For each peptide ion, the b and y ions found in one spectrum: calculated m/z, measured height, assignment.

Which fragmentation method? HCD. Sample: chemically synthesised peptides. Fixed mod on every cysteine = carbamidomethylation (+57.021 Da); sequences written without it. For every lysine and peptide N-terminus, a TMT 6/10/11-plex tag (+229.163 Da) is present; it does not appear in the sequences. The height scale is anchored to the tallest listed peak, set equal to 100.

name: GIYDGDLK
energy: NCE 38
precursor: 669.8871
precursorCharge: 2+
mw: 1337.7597
Mz: [1052.583,963.498,939.498,850.414,776.435,735.387,678.366,661.408,604.387,563.339,489.360,400.276,376.276,287.192]
abundance: [4.00,9.00,21.00,68.99,14.00,6.00,83.98,64.01,5.00,17.00,100.00,46.00,37.99,45.00]
ann: ["y(7)","b(7)","y(6)","b(6)","y(5)","b(5)","b(4)","y(4)","y(3)","b(3)","y(2)","b(2)","y(1)","b(1)"]

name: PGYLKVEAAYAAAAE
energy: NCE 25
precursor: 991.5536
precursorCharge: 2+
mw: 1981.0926
Mz: [1387.835,1316.798,1116.718,918.027,882.508,866.389,846.990,811.471,775.953,737.346,694.421,660.392,658.903,623.384,595.272,547.308,432.209,361.172,290.135,219.098,148.060]
abundance: [1.00,1.00,2.00,72.02,100.00,1.00,64.01,40.99,27.00,1.00,11.00,2.00,5.00,6.00,2.00,1.00,2.00,1.00,1.00,1.00,1.00]
ann: ["b(9)","b(8)","b(6)","b(14)++","b(13)++","y(9)","b(12)++","b(11)++","b(10)++","y(8)","b(9)++","b(4)","b(8)++","b(7)++","y(6)","b(3)","y(5)","y(4)","y(3)","y(2)","y(1)"]

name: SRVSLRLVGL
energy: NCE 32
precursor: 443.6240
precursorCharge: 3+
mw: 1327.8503
Mz: [856.561,757.493,670.461,599.385,570.874,557.377,521.340,506.835,473.303,464.798,386.748,330.206,317.202,288.192,286.690,237.155,189.123,132.102]
abundance: [11.77,17.65,7.84,3.92,1.96,9.80,3.92,3.92,1.96,9.80,13.72,9.80,3.92,5.88,3.92,64.70,100.00,58.84]
ann: ["y(8)","y(7)","y(6)","b(9)++","b(8)++","y(5)","b(7)++","y(9)++","b(2)","b(6)++","b(5)++","b(4)++","b(1)","y(3)","b(3)++","b(2)++","y(2)","y(1)"]

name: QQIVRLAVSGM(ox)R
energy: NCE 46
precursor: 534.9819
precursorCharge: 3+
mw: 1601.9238
Mz: [1038.662,854.541,698.440,641.396,636.313,612.885,599.371,569.369,519.835,486.287,484.316,466.208,427.774,358.229,175.119]
abundance: [5.00,2.00,29.00,18.01,1.00,12.00,66.99,14.00,29.00,100.00,9.00,1.00,25.00,45.00,74.02]
ann: ["b(7)","b(5)","b(4)","b(10)++","y(6)","b(9)++","b(3)","b(8)++","b(7)++","b(2)","b(6)++","y(4)","b(5)++","b(1)","y(1)"]

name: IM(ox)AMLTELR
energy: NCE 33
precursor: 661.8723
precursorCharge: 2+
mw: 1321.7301
Mz: [1148.626,1035.542,980.490,906.499,833.455,805.451,762.418,692.367,631.377,561.327,518.293,490.290,417.246,343.254,288.203,175.119]
abundance: [5.00,22.00,9.00,5.00,7.00,6.00,4.00,9.00,4.00,5.00,3.00,5.00,2.00,30.00,100.00,36.01]
ann: ["b(8)","b(7)","y(8)","b(6)","y(7)","b(5)","y(6)","b(4)","y(5)","b(3)","y(4)","b(2)","y(3)","b(1)","y(2)","y(1)"]

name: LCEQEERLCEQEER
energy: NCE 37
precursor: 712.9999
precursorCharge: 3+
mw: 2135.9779
Mz: [1248.564,1119.521,1018.471,981.940,963.420,917.419,897.873,889.429,852.898,850.336,817.857,788.868,760.386,753.336,724.347,690.305,689.307,644.332,632.328,624.786,587.790,561.263,560.264,503.285,482.214,433.204,425.672,343.254,304.162,175.119]
abundance: [1.00,1.00,12.00,33.01,34.01,48.00,22.00,35.01,30.00,40.99,6.00,33.01,30.00,21.00,14.00,18.99,4.00,5.00,38.99,64.01,20.00,31.01,26.00,33.01,1.00,9.00,2.00,29.00,100.00,91.99]
ann: ["y(9)","y(8)","b(6)","b(13)++","y(7)","b(12)++","y(13)++","b(5)","b(11)++","y(6)","y(12)++","b(10)++","b(4)","y(11)++","b(9)++","y(5)","y(10)++","b(8)++","b(3)","y(9)++","b(7)++","y(4)","y(8)++","b(2)","y(7)++","y(3)","y(6)++","b(1)","y(2)","y(1)"]

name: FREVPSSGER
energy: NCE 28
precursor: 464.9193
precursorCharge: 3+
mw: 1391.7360
Mz: [860.411,761.451,731.368,632.300,609.819,545.298,535.247,516.787,473.271,448.215,429.755,381.229,377.239,361.183,331.695,316.654,267.173,175.119]
abundance: [4.00,2.00,10.00,56.01,100.00,21.00,12.00,10.00,9.00,8.00,4.00,28.00,2.00,2.00,36.01,38.99,17.00,52.98]
ann: ["y(8)","b(4)","y(7)","y(6)","b(9)++","b(8)++","y(5)","b(7)++","b(6)++","y(4)","b(5)++","b(4)++","b(1)","y(3)","b(3)++","y(6)++","b(2)++","y(1)"]